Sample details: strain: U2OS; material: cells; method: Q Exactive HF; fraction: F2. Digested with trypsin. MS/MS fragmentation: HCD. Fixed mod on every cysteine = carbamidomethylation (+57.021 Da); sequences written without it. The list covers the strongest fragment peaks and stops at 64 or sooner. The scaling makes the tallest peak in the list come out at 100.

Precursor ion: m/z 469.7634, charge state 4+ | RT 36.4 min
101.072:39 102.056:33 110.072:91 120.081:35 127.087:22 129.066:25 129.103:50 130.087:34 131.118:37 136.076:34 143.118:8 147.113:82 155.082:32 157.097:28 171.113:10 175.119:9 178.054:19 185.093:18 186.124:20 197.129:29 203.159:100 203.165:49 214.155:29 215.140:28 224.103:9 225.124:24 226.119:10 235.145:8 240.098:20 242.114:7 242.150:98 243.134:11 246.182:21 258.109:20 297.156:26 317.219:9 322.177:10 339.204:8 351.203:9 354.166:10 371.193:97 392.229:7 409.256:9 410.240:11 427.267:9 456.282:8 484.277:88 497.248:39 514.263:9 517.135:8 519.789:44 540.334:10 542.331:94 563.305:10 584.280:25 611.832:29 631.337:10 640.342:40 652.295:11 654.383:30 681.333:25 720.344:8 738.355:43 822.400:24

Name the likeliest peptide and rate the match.
LQELLGPSPQRDPQAVK, probability 99%

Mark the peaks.
101.072,immonium Q
102.056,immonium E
127.087,internal-GP-CO
129.103,y1-H2O
130.087,y1-NH3
143.118,internal-LG-CO
147.113,y1
155.082,internal-GP
157.097,internal-PS-CO
171.113,internal-LG
185.093,internal-PS
214.155,a2
215.140,internal-EL-CO
224.103,internal-GPS-H2O
225.124,b2-NH3
226.119,internal-PQ
240.098,internal-QE-H2O
242.114,internal-GPS
242.150,b2
243.134,internal-EL
246.182,y2
258.109,internal-QE
297.156,internal-PQA
317.219,y3
354.166,b3-NH3
371.193,b3
427.267,y4-H2O
456.282,a4
484.277,b4
497.248,internal-PQRD
519.789,y9^2
542.331,y5
563.305,y10^2
611.832,y11^2
631.337,y12-H2O^2
640.342,y12^2
654.383,b6
681.333,internal-PSPQRD

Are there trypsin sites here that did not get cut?
Cleavage was missed after R11, for a total of 1.

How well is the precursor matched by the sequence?
m/z (calc) = 469.7626; error = +1.6 ppm.

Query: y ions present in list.
y1, y2, y3, y5, y9, y10, y11 and y12.